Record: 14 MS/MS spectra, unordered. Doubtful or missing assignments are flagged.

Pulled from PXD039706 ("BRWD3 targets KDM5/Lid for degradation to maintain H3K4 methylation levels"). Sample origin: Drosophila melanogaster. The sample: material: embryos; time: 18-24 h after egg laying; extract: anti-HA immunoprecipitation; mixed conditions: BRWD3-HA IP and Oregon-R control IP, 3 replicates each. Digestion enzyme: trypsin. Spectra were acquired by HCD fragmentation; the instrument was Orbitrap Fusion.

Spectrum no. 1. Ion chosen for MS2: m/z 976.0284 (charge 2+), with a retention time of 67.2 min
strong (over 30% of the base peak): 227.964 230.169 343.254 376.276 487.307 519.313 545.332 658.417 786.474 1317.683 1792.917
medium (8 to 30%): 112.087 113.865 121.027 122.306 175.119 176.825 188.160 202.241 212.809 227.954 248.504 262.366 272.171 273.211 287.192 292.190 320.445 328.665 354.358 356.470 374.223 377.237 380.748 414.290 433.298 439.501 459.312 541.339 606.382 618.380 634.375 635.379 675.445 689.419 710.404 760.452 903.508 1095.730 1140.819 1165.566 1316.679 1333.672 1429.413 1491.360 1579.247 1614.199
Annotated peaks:
ion	m/z
y1 +R	175.119
y2 +P	272.171
y14	1316.679
b1 +(tmt)-G	287.192
b2 +S	374.223
b3 +L	487.307
b4 +F	634.375
b7 +PAT	903.508
a3	459.312
a4	606.382
immonium R-NH3	112.087
intact tag	230.169
b4 isotope	635.379
y14 isotope	1317.683
Best hit: (tmt)-GSLFPATASASSLTSAPR selected as M+1 - very likely, 90%
Monoisotopic mass: 1949.0421 Da; Bonds covered: 7 of 17; Stretches of unproven order: P5-T7, A8-A16
Further peaks fit a co-eluting peptide: (tmt)-LAMIQPGDADNYGK(tmt) (2+, m/z 976.02): y1 376.276, b2 414.290, y2 433.298, b3 545.332, b4 658.417, y4 710.404, b5 786.474, y9 1165.566

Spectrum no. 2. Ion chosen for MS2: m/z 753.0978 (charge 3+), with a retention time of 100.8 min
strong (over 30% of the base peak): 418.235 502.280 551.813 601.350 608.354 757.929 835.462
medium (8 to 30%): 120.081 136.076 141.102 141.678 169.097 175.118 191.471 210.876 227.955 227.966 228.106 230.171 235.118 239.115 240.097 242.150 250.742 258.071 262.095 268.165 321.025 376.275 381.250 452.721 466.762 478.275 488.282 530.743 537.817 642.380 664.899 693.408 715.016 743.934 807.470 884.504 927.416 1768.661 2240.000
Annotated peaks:
ion	m/z
b4	502.280
b5 +V	601.350
b7 +PH	835.462
b7^2+	418.235
b8^2+ +P	466.762
b10^2+ +AV	551.813
b11^2+ +L	608.354
b12^2+ +I	664.899
b13^2+ +G	693.408
b14^2+ +E	757.929
a7	807.470
int(PA-CO)	141.102
int(PA)	169.097
int(PH)	235.118
int(QL)	242.150
int(AVP)	268.165
int(PAVL)	381.250
intact tag	230.171
Best hit: (tmt)-GSGAVPHPAVLIGELEQQLL - very likely, 90%
Monoisotopic mass: 2256.2681 Da; Bonds covered: 9 of 19; Stretches of unproven order: G1-A4, P6-H7, A9-V10, L15-L20

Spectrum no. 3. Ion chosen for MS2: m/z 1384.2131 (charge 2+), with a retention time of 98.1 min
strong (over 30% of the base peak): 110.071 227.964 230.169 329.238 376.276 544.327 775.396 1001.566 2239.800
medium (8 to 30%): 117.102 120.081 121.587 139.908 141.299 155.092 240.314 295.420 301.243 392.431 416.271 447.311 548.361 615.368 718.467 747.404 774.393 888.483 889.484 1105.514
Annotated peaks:
ion	m/z
y1 +K(tmt)	376.276
y2 +A	447.311
y3 +T	548.361
y5 +GL	718.467
b1 +(tmt)-V	329.238
b2 +S	416.271
b3 +Q	544.327
b4 +A	615.368
b5 +C(cam)	775.396
b6 +L	888.483
b7 +L	1001.566
a1	301.243
a5	747.404
intact tag	230.169
b6 isotope	889.484
Best hit: (tmt)-VSQAC(cam)LLWDGASEIEC(cam)GLTAK(tmt) selected as M+1 - near certain, 99%
Monoisotopic mass: 2765.4134 Da; Bonds covered: 11 of 20; Stretches of unproven order: W8-C16, G17-L18

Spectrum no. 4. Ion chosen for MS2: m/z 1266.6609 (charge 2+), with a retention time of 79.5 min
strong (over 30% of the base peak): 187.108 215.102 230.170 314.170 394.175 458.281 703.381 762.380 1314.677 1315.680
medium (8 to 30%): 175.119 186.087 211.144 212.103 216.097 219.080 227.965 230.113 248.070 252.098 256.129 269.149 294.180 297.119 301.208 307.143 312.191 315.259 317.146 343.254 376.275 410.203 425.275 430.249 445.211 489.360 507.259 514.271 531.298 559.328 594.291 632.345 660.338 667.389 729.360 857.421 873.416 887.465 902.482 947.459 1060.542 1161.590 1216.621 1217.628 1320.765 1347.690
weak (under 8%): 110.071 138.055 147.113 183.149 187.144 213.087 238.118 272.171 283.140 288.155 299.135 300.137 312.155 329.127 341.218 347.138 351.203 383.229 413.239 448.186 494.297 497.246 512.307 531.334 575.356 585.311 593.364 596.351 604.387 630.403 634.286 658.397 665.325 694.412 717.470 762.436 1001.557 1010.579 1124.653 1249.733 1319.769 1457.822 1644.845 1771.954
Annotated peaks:
ion	m/z
y1 +R	175.119
y5	514.271
y6 +A	585.311
y9 +VAF	902.482
y12 +VTD	1217.628
y13 +P	1314.677
b1 +(tmt)-I	343.254
b2 +D	458.281
b3 +T	559.328
b4 +V	658.397
b6 +ND	887.465
b9 +ITD	1216.621
y5-NH3	497.246
a1	315.259
a3	531.334
a4	630.403
intact tag	230.170
y13 isotope	1315.680
Best hit: (tmt)-IDTVNDITDPVTDVAFAPNAGR selected as M+2 - near certain, 99%
Monoisotopic mass: 2529.2914 Da; Bonds covered: 11 of 21; Stretches of unproven order: N5-D6, I7-D9, V11-D13, V14-F16, P18-G21

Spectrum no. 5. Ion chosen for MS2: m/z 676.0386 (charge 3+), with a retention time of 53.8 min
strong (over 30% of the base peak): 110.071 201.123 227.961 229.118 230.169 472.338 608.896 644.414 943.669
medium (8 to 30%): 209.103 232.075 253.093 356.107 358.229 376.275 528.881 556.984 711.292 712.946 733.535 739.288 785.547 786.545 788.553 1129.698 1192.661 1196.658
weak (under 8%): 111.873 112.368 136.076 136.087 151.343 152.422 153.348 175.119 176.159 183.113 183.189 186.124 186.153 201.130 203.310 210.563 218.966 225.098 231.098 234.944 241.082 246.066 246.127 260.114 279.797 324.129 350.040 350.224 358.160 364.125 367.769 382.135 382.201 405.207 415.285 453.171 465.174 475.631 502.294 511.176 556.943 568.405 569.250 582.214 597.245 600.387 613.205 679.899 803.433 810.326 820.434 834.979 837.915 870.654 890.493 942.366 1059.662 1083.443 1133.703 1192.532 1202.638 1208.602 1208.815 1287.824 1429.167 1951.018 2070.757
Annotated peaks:
ion	m/z
y1 +K(tmt)	376.275
y2 +K(tmt)	733.535
y4 +PL	943.669
y4^2+	472.338
y5^2+ +I	528.881
y6^2+ +C(cam)	608.896
y7 +A	1287.824
y7^2+	644.414
y8^2+ +H	712.946
y10^2+ +ED	834.979
y10^3+	556.984
b2 +DL	229.118
b3 +E	358.160
b6 +EDH	739.288
b7 +A	810.326
b9 +C(cam)I	1083.443
y6-NH3^2+	600.387
y11-H2O^2+	890.493
a2	201.123
a6	711.292
int(HA)	209.103
int(DH-CO)	225.098
int(AC(cam))	232.075
int(DH)	253.093
int(DHA)	324.129
int(EDH-H2O)	364.125
int(EDH)	382.135
int(EDHA)	453.171
int(EEDH)	511.176
int(PLK(tmt))	568.405
immonium H	110.071
intact tag	230.169
Best hit: DLEEDHAC(cam)IPLK(tmt)K(tmt) - near certain, 99%
Monoisotopic mass: 2025.0971 Da; Bonds covered: 9 of 12; Stretches of unproven order: D1-L2, E4-D5, P10-L11

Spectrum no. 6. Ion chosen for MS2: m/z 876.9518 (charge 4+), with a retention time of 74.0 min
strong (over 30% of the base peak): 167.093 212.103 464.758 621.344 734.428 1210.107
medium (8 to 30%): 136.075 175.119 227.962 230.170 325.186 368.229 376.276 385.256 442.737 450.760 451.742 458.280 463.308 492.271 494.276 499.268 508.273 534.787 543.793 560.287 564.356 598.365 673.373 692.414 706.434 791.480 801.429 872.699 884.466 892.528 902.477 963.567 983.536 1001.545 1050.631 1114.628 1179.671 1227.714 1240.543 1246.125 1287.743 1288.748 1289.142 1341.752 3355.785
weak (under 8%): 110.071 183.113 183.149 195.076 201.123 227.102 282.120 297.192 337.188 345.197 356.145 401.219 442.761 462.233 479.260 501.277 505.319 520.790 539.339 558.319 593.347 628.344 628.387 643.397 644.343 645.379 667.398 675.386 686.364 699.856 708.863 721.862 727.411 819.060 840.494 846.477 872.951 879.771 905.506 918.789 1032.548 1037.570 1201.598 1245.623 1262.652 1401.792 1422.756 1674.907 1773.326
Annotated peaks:
ion	m/z
y1 +R	175.119
y3 +PI	385.256
y5 +NV	598.365
y6 +E	727.411
y7 +L	840.494
y9 +PL	1050.631
y10 +E	1179.671
y12 +QD	1422.756
y14^2+ +LR	846.477
y17^2+ +NEE	1032.548
y20^2+ +PEE	1210.107
y21^2+ +A	1245.623
y22^2+ +S	1289.142
y24^4+ +IH(cam)	721.862
b1 +(tmt)-D	345.197
b2 +I	458.280
b3 +Y	621.344
b4 +I	734.428
b5^2+ +H(cam)	464.758
b6^2+ +S	508.273
b7^2+ +A	543.793
b18^3+	819.060
y3-NH3	368.229
y14-NH3	1674.907
y15-NH3^2+	902.477
y20-NH3^2+	1201.598
b6-H2O^2+	499.268
b7-H2O^2+	534.787
a3	593.347
a4	706.434
p-NH3^4+	872.699
int(PEE)	356.145
immonium H	110.071
immonium Y	136.075
intact tag	230.170
p-NH3^4+ isotope	872.951
y21^2+ isotope	1246.125
Best hit: (tmt)-DIYIH(cam)SAPEENEELRQDEPLLENVPIR - very likely, 90%
Monoisotopic mass: 3503.7735 Da; Bonds covered: 17 of 26; Stretches of unproven order: P8-E10, N11-E13, L14-R15, Q16-D17, P19-L20, N23-V24, P25-I26

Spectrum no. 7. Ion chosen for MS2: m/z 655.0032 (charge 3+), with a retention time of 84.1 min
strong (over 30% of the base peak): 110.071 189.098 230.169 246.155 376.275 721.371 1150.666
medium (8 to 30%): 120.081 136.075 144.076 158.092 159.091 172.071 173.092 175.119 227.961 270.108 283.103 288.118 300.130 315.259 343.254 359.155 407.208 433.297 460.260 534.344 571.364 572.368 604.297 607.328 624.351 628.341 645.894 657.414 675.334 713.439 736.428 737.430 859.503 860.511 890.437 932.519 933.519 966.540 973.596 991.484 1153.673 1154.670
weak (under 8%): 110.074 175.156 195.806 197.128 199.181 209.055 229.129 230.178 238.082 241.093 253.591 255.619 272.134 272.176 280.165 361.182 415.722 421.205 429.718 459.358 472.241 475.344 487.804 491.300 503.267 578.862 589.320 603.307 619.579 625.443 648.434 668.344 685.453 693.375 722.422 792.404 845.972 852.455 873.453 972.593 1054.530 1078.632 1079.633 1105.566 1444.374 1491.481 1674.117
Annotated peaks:
ion	m/z
y1 +R	175.119
y2 +A	246.155
y3 +D	361.182
y5 +LE	603.307
y7 +TW	890.437
y8 +T	991.484
b2 +(tmt)-ET	460.260
b3 +F	607.328
b4 +N	721.371
b5^2+ +H	429.718
y1-NH3	158.092
y2-NH3	229.129
b3-H2O	589.320
b5-NH3^2+	421.205
b11-H2O^2+	792.404
a4	693.375
immonium H	110.071
immonium F	120.081
immonium W	159.091
intact tag	230.169
Best hit: (tmt)-ETFNHLTTWLEDAR selected as M+1 - near certain, 99%
Monoisotopic mass: 1960.9846 Da; Bonds covered: 10 of 13; Stretches of unproven order: E1-T2, T8-W9, L10-E11

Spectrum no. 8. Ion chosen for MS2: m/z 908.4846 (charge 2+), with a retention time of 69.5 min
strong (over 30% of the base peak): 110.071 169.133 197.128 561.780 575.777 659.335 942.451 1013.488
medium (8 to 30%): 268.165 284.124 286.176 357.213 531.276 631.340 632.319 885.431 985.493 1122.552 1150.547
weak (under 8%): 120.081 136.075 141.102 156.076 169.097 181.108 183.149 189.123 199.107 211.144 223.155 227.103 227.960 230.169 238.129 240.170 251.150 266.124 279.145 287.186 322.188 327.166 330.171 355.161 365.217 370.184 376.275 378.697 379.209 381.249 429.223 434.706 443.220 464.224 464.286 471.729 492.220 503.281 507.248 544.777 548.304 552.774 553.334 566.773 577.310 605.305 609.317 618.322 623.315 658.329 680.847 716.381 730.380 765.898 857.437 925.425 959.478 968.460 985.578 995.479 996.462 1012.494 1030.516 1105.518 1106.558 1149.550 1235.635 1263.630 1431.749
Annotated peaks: no assignments
Best hit: unidentified

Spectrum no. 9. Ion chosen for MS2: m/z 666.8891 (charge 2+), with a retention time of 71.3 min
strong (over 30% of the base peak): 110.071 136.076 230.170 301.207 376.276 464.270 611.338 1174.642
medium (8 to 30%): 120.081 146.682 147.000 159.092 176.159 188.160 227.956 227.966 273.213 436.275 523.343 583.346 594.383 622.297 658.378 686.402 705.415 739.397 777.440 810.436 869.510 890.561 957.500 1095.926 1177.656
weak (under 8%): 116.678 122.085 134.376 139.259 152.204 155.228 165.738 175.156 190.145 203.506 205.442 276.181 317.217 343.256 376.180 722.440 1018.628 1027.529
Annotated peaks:
ion	m/z
y1 +K(tmt)	376.276
y2 +F	523.343
y3 +A	594.383
y4 +Q	722.440
y5 +F	869.510
b1 +(tmt)-A	301.207
b2 +Y	464.270
b3 +F	611.338
b4 +Q	739.397
b5 +A	810.436
b6 +F	957.500
y4-NH3	705.415
a1	273.213
a2	436.275
a3	583.346
p-NH3^2+	658.378
immonium F	120.081
immonium Y	136.076
intact tag	230.170
Best hit: (tmt)-AYFQAFK(tmt) - near certain, 99%
Monoisotopic mass: 1331.7644 Da; Bonds covered: 6 of 6; Stretches of unproven order: none

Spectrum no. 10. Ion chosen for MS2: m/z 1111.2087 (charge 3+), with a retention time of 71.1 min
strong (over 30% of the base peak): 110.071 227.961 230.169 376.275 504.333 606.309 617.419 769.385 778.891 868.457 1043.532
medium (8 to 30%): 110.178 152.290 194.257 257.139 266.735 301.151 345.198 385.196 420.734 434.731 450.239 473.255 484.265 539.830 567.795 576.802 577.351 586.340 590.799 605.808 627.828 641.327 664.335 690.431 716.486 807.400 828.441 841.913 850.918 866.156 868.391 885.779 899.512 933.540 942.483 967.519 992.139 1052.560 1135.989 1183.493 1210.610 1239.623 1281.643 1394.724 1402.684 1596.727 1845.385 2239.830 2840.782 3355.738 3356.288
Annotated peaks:
ion	m/z
y1 +K(tmt)	376.275
y3 +SN	577.351
y4 +L	690.431
y7 +TTC(cam)	1052.560
b1 +(tmt)-D	345.198
b2 +Q	473.255
b3 +I	586.340
b5 +NQ	828.441
b6 +N	942.483
b7 +T	1043.532
b8^2+ +H	590.799
b9^2+ +F	664.335
y12-H2O^2+	807.400
y13-H2O^2+	850.918
b11-H2O^2+	769.385
immonium H	110.071
intact tag	230.169
Best hit: (tmt)-DQINQNTHFLDGSMVYGETTC(cam)LSNK(tmt) selected as M+1 - near certain, 99%
Monoisotopic mass: 3329.6062 Da; Bonds covered: 12 of 24; Stretches of unproven order: N4-Q5, L10-E18, T19-C21, S23-N24

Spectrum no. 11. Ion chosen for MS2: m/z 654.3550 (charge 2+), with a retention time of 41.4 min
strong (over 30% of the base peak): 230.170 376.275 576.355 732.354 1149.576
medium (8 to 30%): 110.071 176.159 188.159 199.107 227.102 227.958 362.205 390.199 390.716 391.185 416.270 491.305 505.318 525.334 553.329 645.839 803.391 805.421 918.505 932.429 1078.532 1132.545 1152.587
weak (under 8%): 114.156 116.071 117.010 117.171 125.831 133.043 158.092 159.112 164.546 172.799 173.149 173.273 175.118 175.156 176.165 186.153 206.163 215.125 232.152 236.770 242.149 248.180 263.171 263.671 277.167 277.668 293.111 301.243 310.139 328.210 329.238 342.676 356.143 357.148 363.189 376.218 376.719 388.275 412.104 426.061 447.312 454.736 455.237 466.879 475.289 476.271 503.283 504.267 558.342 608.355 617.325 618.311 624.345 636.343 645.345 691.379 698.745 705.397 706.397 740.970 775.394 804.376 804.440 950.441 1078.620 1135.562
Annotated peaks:
ion	m/z
y1 +K(tmt)	376.275
y2 +E	505.318
y3 +A	576.355
y4 +N(deam)	691.379
y5 +N	805.421
y6 +I	918.505
b1 +(tmt)-C(cam)	390.199
b2 +I	503.283
b3 +N	617.325
b4 +N(deam)	732.354
b5 +A	803.391
b6 +E	932.429
y3-H2O	558.342
a1	362.205
a2	475.289
a5	775.394
p-H2O^2+	645.345
p-NH3^2+	645.839
immonium C(cam)	133.043
intact tag	230.170
Best hit: (tmt)-C(cam)INN(deam)AEK(tmt) - near certain, 99%
Monoisotopic mass: 1306.6957 Da; Bonds covered: 6 of 6; Stretches of unproven order: none

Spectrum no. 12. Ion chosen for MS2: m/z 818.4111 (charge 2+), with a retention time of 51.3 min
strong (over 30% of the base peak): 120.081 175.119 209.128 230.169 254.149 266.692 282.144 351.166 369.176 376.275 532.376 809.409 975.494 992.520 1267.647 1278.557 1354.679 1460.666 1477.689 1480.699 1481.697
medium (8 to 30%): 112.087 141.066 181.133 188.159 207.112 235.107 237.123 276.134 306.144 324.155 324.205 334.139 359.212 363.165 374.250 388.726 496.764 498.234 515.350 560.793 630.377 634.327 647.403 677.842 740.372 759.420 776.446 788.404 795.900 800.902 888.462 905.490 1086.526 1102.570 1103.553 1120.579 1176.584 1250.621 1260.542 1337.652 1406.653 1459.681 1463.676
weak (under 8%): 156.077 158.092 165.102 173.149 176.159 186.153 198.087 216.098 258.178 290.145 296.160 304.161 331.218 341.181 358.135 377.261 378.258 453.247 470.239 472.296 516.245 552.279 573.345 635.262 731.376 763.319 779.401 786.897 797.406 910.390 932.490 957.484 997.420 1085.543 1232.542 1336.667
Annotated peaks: no assignments
Best hit: unidentified

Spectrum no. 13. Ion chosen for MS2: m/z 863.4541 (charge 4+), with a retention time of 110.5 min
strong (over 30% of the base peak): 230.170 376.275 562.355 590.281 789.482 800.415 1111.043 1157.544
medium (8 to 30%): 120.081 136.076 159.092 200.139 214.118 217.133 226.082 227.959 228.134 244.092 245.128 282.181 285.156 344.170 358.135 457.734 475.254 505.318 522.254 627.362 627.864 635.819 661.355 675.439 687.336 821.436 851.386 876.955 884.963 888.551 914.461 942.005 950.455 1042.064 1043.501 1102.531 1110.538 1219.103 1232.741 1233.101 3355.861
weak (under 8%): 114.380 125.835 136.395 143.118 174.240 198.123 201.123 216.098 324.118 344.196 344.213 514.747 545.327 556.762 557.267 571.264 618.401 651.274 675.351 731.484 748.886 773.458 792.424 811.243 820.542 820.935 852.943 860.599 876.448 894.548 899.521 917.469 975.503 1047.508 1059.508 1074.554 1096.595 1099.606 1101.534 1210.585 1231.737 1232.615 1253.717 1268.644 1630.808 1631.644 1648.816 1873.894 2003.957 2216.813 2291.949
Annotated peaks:
ion	m/z
y1 +K(tmt)	376.275
y2 +W	562.355
y3 +I	675.439
y4 +N	789.482
y5 +V	888.551
y8 +PFV	1231.737
y11^2+ +SQD(na)	792.424
y12^2+ +G	820.935
y13^2+ +Q	884.963
b1 +(tmt)-N	344.213
b2 +M	475.254
b3 +D	590.281
b4 +P	687.336
b5 +L	800.415
b6 +N	914.461
b7 +E	1043.501
b8 +N	1157.544
y2-NH3	545.327
y13-NH3^2+	876.448
int(LN-CO)	200.139
int(SL)	201.123
int(VN)	214.118
int(SQ)	216.098
int(PF-CO)	217.133
int(NE-H2O)	226.082
int(LN)	228.134
int(NE)	244.092
int(PF)	245.128
int(PFV)	344.196
int(NEN)	358.135
immonium F	120.081
immonium W	159.092
intact tag	230.170
y12^2+ isotope	821.436
y13-NH3^2+ isotope	876.955
y8 isotope	1232.741
Best hit: (tmt)-NMDPLNENIVSLLQGSQDPFVVNIWK(tmt) + a sodium ion in place of a proton (+21.982 Da) (site open) - very likely, 90%

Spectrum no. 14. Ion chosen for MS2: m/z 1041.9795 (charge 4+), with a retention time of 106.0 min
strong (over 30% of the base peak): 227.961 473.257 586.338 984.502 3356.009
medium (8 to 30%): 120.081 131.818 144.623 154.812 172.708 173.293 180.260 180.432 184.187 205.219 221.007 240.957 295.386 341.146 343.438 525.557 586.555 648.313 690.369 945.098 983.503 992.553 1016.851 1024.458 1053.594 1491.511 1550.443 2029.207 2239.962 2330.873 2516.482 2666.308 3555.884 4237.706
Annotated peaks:
ion	m/z
y5	648.313
y8 +NFD	1024.458
b2 +(tmt)-NE	473.257
b3 +I	586.338
b7	983.503
immonium F	120.081
b7 isotope	984.502
Best hit: (tmt)-NEIPQDGPASMEPEGVIESTWHEVYDNFDDMNLR selected as M+1 - toss-up, 60%